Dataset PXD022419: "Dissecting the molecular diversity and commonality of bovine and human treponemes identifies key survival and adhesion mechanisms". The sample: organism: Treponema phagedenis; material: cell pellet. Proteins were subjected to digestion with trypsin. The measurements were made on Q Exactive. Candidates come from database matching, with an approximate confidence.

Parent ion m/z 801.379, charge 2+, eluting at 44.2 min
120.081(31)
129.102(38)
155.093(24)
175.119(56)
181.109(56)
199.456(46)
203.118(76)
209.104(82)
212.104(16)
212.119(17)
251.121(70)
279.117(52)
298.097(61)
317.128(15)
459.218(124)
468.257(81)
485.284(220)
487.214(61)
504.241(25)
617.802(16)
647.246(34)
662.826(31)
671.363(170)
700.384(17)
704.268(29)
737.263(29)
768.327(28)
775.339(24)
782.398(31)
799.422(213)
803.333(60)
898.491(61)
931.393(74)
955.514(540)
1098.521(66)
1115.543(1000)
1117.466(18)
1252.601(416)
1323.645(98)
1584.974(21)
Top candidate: FMAHC[+57.0215]GVQWPNVR - very high
Theoretical neutral mass: 1600.7391 Da; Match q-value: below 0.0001; Protein: CoA-transferase subunit beta (gctB, A0A0B7GUQ3); Residues: 74-86
Peak annotations:
y1 +R	175.12
y4 +PNV	485.28
y5 +W	671.36
y6 +Q	799.42
y7 +V	898.49
y8 +G	955.51
y9 +C[+57.0215]	1115.54
y10 +H	1252.60
y11 +A	1323.65
b2 +FM	279.12
b4 +AH	487.21
b5 +C[+57.0215]	647.25
b6 +G	704.27
b7 +V	803.33
b8 +Q	931.39
b9 +W	1117.47
y4-NH3	468.26
y6-NH3	782.40
y9-NH3	1098.52
a2	251.12
a4	459.22
a7	775.34
int. AH-CO	181.11
int. AH	209.10
int. PN	212.10
int. HC[+57.0215]	298.10
int. C[+57.0215]GV	317.13
immonium F	120.08